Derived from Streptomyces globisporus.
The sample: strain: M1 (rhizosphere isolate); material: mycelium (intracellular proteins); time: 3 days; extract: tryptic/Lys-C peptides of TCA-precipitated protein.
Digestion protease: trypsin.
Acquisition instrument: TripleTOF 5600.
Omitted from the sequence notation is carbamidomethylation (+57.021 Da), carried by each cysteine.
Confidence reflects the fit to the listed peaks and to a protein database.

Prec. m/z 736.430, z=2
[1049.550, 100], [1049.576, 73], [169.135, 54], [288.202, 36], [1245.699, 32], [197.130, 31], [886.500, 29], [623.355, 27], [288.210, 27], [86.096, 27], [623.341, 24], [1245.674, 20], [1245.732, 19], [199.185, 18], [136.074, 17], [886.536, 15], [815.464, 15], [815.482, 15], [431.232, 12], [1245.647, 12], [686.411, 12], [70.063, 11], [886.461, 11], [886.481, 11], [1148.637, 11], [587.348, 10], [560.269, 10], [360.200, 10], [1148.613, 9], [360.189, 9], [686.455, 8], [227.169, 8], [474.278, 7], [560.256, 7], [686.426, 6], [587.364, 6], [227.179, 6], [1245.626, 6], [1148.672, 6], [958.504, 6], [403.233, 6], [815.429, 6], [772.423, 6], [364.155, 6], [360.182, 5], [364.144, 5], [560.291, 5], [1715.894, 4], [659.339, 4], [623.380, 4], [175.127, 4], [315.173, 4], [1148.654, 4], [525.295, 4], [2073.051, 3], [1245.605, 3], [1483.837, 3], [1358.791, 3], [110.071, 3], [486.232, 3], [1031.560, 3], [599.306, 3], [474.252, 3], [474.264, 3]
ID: LLPVYAEVLADLR
Reliability: almost certain
Modifications: none; Calculated monoisotopic mass: 1470.8446 Da; Share of listed intensity explained: 41%; Source protein: 5-methyltetrahydropteroyltriglutamate--homocysteine methyltransferase (metE, A0ABN8VG45); Organism: Streptomyces globisporus
Peak annotations:
- 70.063: immonium P
- 86.096: immonium L/I
- 136.074: immonium Y
- 227.179: b2+
- 288.202: y2+
- 403.233: y3+
- 431.232: int. PVYA
- 474.264: y4+
- 525.295: y9++
- 560.269: int. PVYAE
- 587.348: y5+
- 623.341: y11++
- 659.339: int. PVYAEV
- 686.426: y6+
- 815.464: y7+
- 886.500: y8+
- 1031.560: y9-H2O+
- 1049.550: y9+
- 1148.637: y10+
- 1245.674: y11+
- 1358.791: y12+